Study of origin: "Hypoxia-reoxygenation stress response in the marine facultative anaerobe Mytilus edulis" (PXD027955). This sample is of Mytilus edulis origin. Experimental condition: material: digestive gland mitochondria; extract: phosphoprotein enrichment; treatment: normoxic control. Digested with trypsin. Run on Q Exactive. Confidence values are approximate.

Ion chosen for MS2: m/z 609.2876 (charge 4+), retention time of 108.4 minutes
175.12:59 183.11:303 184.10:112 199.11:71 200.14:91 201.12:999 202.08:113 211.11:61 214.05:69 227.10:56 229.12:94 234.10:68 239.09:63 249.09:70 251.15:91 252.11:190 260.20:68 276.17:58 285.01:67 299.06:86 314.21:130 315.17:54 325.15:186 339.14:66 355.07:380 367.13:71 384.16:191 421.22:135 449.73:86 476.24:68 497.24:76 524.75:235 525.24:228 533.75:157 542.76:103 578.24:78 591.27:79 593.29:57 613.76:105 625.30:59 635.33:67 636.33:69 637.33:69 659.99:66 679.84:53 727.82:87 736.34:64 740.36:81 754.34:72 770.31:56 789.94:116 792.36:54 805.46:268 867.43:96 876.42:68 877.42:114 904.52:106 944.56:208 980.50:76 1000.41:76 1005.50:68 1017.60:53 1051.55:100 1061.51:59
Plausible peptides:
  DLGGHSTTNDFTHAIIEQLHNN, 90%
Mods: none | Elemental formula: C103H156N32O37 | Precursor error: -3.9 ppm | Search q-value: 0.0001 | Precursor neutral mass: 2433.121 Da | Residues whose order the peaks leave open: D1-L2, G3-H13, H20-N22
Labelled peaks: y3 +HNN at 384.16, y4 +L at 497.24, y5 +Q at 625.30, y6 +E at 754.34, y7 +I at 867.43, y9 +AI at 1051.55, b2 +DL at 229.12, b14 2+ at 727.82, y3-NH3 at 367.13, y6-H2O at 736.34, y11-H2O 2+ at 636.33, b2-H2O at 211.11, b4-H2O at 325.15, a2 at 201.12, int. GGH at 252.11, int. GGHS at 339.14